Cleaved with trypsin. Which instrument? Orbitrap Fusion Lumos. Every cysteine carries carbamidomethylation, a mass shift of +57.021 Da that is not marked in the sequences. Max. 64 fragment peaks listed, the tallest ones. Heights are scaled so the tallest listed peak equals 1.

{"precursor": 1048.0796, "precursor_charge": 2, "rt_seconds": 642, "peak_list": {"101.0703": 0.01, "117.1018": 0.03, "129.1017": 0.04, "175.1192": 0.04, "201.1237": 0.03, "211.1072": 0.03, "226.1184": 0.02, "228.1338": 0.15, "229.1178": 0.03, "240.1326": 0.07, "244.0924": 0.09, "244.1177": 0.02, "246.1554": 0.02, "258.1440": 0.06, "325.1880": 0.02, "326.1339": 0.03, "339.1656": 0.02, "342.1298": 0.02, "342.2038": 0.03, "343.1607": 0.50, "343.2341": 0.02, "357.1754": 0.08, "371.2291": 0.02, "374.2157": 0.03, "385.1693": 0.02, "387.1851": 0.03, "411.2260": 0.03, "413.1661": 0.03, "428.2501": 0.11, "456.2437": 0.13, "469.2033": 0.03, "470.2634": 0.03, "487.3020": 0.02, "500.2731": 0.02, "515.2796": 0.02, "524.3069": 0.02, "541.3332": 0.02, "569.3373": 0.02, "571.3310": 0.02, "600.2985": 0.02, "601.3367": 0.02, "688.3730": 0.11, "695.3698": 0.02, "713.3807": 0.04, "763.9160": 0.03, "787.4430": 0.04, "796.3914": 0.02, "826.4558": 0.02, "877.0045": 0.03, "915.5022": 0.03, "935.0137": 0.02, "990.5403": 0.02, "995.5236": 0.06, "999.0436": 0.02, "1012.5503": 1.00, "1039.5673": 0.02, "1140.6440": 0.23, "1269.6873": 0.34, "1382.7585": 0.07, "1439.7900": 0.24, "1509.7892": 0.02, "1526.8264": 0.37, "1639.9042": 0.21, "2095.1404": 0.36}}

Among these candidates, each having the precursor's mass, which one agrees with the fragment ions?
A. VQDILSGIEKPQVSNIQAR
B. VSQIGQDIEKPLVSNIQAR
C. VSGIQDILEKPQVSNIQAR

Candidate A: VQDILSGIEKPQVSNIQAR.

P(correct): 99%
Identified fragments: 101.0703 (imm(Q)), 175.1192 (y1), 201.1237 (int. LS), 211.1072 (b2-NH3), 226.1184 (int. PQ), 228.1338 (b2), 229.1178 (int. DI), 240.1326 (int. EK-H2O), 244.0924 (int. QD), 246.1554 (y2), 258.1440 (int. EK), 325.1880 (int. PQV), 326.1339 (b3-NH3), 342.2038 (int. DIL), 343.1607 (b3), 357.1754 (int. QDI), 371.2291 (int. IEK), 374.2157 (y3), 387.1851 (int. SGIE), 428.2501 (a4), 456.2437 (b4), 470.2634 (int. QDIL), 487.3020 (y4), 601.3367 (y5), 688.3730 (y6), 695.3698 (b7-H2O), 713.3807 (b7), 763.9160 (y14 2+), 787.4430 (y7), 826.4558 (b8), 877.0045 (y16 2+), 915.5022 (y8), 995.5236 (y9-NH3), 1012.5503 (y9), 1039.5673 (parent-NH3 2+), 1140.6440 (y10), 1269.6873 (y11), 1382.7585 (y12), 1439.7900 (y13), 1509.7892 (y14-NH3), 1526.8264 (y14), 1639.9042 (y15), 2095.1404 (parent)